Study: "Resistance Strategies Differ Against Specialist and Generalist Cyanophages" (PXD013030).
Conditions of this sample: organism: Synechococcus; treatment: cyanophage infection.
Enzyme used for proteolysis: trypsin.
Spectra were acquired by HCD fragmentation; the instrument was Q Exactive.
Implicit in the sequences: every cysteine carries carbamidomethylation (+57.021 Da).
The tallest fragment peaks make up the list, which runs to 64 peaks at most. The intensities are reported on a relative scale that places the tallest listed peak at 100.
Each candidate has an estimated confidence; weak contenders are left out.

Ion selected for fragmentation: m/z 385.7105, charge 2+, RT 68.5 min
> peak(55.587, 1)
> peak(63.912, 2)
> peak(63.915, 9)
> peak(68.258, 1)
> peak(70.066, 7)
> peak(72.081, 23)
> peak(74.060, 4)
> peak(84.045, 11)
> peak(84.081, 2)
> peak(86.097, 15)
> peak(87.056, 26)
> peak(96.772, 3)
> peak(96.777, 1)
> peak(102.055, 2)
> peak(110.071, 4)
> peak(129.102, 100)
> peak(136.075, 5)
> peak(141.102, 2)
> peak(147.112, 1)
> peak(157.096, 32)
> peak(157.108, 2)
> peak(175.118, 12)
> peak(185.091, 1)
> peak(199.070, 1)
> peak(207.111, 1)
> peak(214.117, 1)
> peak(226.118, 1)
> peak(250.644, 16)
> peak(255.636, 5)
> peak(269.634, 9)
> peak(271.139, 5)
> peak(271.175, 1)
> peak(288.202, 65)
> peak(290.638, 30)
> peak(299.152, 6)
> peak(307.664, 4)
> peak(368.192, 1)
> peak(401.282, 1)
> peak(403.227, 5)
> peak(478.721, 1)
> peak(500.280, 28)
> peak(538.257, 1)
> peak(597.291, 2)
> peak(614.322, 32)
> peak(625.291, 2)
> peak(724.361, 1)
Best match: GVNPDIR (95%)
PTMs: none
Calculated mass: 769.4083 Da
Precursor error: -2.3 ppm
Matched intensity: 79%
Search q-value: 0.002
Neutral mass: 769.406 Da
Cleavage: one end was not made by the enzyme
Annotated peaks:
  175.118 y1
  288.202 y2
  403.227 y3
  500.280 y4
  250.644 y4^2+
  614.322 y5
  307.664 y5^2+
  157.096 b2
  271.139 b3
  368.192 b4
  157.108 y1-H2O
  271.175 y2-NH3
  597.291 y5-NH3
  299.152 y5-NH3^2+
  129.102 a2
  214.117 internal VN
  70.066 imm P
  72.081 imm V
  86.097 imm L/I
  87.056 imm N